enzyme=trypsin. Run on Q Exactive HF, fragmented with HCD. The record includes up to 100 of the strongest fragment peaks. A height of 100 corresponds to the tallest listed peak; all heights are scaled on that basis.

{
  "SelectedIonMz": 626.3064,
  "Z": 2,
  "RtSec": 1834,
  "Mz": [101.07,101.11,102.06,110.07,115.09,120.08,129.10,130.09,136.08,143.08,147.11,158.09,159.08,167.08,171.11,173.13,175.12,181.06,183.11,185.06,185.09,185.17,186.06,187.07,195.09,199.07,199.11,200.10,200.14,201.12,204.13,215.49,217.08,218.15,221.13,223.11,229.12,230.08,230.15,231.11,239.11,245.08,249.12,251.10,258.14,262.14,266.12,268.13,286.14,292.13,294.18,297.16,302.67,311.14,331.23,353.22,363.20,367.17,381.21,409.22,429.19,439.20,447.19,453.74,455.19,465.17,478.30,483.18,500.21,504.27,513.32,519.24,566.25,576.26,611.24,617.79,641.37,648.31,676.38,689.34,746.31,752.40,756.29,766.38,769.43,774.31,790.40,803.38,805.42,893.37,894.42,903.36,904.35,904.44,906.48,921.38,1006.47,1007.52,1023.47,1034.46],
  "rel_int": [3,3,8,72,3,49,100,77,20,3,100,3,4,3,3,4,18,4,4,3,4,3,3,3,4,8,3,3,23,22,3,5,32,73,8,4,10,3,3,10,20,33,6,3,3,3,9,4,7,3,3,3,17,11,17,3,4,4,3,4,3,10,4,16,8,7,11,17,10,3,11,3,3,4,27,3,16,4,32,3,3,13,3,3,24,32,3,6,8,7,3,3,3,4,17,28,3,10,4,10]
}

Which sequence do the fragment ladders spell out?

Precursor m/z 626.3064 at 2+ works out to 1250.598 Da neutral mass.

The y series is read from the C-terminus and starts from water plus a proton (19.018):
y1 147.11: +128.09 = K
y2 218.15: +71.04 = A
y3 331.23: +113.08 = L/I
y4 478.30: +147.07 = F
y5 641.37: +163.07 = Y
y6 769.43: +128.06 = Q
y7 906.48: +137.05 = H
What is left from the last y ion to MH+: 345.13 = an unresolved gap

b ions read from the N-terminal end; the starting point is a proton (1.007):
b2 245.08: +244.07 = possibly D + E, or M(+15.99) + P
b4 483.18: +238.10 = possibly H + T
b5 611.24: +128.06 = Q
b6 774.31: +163.07 = Y
b7 921.38: +147.07 = F
b8 1034.46: +113.08 = L/I
Gap between the last b ion and the whole peptide (MH+, less water): 199.13 = possibly A + K

Between the cleavages of b 245.08 and y 906.48, by the precursor mass: 101.05 = T

What the steps support is [gap 244.07]THQYFLAK; they leave the rest open. Mass does not tell L from I, so L stands for either.

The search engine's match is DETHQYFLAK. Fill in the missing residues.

- DE: calculated 244.070, observed 244.07
Peptide mass: 1250.593 Da (calculated).

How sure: almost certain
Fragment matches:
101.07	immonium Q
101.11	immonium K
102.06	immonium E
110.07	immonium H
120.08	immonium F
129.10	y1-18
130.09	y1-17
136.08	immonium Y
147.11	y1
200.14	y2-18
201.12	y2-17
217.08	a2
218.15	y2
239.11	internal-TH
245.08	b2
266.12	internal-HQ
292.13	internal-QY
311.14	internal-YF
331.23	y3
367.17	internal-THQ
429.19	internal-HQY
439.20	internal-QYF
453.74	y7^2+
455.19	a4
465.17	b4-18
478.30	y4
483.18	b4
504.27	y8^2+
576.26	internal-HQYF
611.24	b5
617.79	precursor-17^2+
641.37	y5
746.31	a6
752.40	y6-17
756.29	b6-18
769.43	y6
774.31	b6
893.37	a7
903.36	b7-18
904.35	b7-17
906.48	y7
921.38	b7
1006.47	a8
1034.46	b8